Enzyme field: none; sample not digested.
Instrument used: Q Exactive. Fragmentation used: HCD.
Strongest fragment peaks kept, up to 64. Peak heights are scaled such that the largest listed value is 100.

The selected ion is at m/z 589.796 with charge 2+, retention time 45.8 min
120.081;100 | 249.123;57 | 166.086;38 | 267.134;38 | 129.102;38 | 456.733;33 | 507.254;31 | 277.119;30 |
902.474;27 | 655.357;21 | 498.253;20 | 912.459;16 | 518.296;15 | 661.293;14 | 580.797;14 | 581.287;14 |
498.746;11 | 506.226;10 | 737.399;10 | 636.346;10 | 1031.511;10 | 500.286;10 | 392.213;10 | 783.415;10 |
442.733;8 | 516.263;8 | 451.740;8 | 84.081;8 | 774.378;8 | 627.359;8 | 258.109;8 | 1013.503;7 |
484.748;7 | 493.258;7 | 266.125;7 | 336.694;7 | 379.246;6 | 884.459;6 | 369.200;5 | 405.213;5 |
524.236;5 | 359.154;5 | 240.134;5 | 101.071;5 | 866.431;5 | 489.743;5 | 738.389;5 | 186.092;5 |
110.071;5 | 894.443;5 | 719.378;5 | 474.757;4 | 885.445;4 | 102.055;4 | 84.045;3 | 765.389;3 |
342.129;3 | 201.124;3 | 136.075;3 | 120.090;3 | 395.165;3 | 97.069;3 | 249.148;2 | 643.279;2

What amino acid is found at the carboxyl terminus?
Phenylalanine, F.

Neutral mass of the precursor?
1177.577 Da, where the mass equals 2 times (m/z − 1.00728).

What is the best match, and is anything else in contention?
FEKIHQETF
Assignment confidence: confident, 99%

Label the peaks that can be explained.
ion	m/z
y1	166.086
y2	267.134
y4	524.236
y5	661.293
y6	774.378
y7	902.474
y7²⁺	451.740
y8	1031.511
y8²⁺	516.263
b2	277.119
b3	405.213
b4	518.296
b5	655.357
b6	783.415
b6²⁺	392.213
b7	912.459
b7²⁺	456.733
b8	1013.503
b8²⁺	507.254
y4-H2O	506.226
y5-H2O	643.279
y7-H2O	884.459
y7-NH3	885.445
y7-H2O²⁺	442.733
b4-H2O	500.286
b7-H2O	894.443
b8-H2O²⁺	498.253
b8-NH3²⁺	498.746
a2	249.123
a5	627.359
prec-H2O²⁺	580.797
prec-NH3²⁺	581.287
QE internal	258.109
HQ internal	266.125
QET internal	359.154
KIH internal	379.246
HQE internal	395.165
immonium E-H2O	84.045
immonium K-NH3	84.081
immonium Q	101.071
immonium E	102.055
immonium H	110.071
immonium F	120.081

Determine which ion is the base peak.
The peak at m/z 120.081 belongs to immonium F, i.e. the immonium ion of phenylalanine.